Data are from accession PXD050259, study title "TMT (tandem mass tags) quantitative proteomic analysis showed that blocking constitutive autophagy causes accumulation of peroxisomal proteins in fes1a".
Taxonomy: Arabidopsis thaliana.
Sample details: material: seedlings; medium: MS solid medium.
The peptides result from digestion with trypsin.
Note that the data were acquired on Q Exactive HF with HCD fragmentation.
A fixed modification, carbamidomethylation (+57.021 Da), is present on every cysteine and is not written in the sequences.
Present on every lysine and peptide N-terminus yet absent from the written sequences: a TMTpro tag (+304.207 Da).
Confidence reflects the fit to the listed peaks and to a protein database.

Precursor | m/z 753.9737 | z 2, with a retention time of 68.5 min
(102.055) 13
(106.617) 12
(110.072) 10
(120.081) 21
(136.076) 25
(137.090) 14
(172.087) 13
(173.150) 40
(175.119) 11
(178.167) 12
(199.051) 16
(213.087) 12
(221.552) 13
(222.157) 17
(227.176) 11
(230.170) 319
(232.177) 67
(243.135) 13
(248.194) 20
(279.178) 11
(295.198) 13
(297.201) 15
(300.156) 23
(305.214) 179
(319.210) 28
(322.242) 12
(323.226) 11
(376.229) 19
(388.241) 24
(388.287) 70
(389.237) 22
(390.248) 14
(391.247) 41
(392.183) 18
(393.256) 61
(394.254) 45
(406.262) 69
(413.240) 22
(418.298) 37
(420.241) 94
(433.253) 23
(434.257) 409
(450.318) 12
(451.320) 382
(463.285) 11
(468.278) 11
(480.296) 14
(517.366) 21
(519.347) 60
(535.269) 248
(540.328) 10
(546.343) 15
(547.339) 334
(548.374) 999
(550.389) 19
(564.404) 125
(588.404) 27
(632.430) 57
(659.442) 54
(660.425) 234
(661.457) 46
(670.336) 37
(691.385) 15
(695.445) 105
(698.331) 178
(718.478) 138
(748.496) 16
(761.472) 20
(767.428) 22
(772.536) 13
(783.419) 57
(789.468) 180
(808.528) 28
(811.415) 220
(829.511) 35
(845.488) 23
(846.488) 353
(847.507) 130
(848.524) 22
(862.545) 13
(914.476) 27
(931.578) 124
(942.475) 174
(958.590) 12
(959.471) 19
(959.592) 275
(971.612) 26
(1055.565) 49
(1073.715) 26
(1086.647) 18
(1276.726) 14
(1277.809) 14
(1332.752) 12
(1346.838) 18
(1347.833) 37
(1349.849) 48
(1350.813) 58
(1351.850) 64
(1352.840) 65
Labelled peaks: 451.320 is y1, 548.374 is y2, 661.457 is y3, 718.478 is y4, 434.257 is b1, 547.339 is b2, 660.425 is b3, 789.468 is b4, 846.488 is b5, 829.511 is y5-H2O, 406.262 is a1, 519.347 is a2, 632.430 is a3, 761.472 is a4, 227.176 is internal LI, 243.135 is internal IE, 300.156 is internal IEG, 413.240 is internal LIEG, 102.055 is Imm-E, 305.214 is cleaved tag
Rank 1: ELIEGLPK
P(correct): 99%
Mods: only the fixed ones
Precursor error: +0.9 ppm
Share of listed intensity explained: 49%
Precursor neutral mass: 1505.933 Da
Probably mixed in: DDYLMIK, charge 2, m/z 753.43; its peaks: 535.269 is b2, 564.404 is y2, 695.445 is y3, 698.331 is b3, 808.528 is y4, 811.415 is b4